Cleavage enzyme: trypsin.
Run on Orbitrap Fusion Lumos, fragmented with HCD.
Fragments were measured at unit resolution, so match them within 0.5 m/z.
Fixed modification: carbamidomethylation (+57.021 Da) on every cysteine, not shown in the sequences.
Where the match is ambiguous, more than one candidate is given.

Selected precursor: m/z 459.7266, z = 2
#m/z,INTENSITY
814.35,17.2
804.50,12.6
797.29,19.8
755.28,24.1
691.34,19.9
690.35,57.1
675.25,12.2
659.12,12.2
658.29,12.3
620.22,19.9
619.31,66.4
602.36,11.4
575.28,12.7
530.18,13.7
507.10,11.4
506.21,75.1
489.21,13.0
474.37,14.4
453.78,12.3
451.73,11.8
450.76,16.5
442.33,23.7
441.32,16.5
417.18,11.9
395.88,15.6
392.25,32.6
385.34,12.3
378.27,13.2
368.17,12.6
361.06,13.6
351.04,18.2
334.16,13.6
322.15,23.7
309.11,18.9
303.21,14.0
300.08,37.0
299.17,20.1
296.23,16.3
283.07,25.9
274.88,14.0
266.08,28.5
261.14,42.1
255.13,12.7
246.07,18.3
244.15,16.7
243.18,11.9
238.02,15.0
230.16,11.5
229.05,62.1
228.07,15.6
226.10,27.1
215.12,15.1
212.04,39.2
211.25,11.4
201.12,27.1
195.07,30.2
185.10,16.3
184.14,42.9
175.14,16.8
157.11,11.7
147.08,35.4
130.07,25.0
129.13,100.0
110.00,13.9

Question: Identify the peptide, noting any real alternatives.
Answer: NNALNMNK
Chance of being right: 99%

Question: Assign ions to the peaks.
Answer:
y1-18	129.13
y4	506.21
y5	619.31
b2	229.05
y6	690.35
y2	261.14
b2-17	212.04
b3	300.08
y1	147.08
y3	392.25
a2	201.12
b3-17	283.07
b7-17	755.28
y6 isotope	691.34
y5 isotope	620.22
y2-17	244.15
precursor-18^2+	450.76
y4-17	489.21
y7	804.50
b6	658.29
y4 isotope	507.10

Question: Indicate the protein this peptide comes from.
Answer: Nebulin (NEB, P20929), residues 3199 to 3206.

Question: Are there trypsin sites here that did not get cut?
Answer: The peptide contains none.

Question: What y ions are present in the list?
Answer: y1, y2, y3, y4, y5, y6 and y7.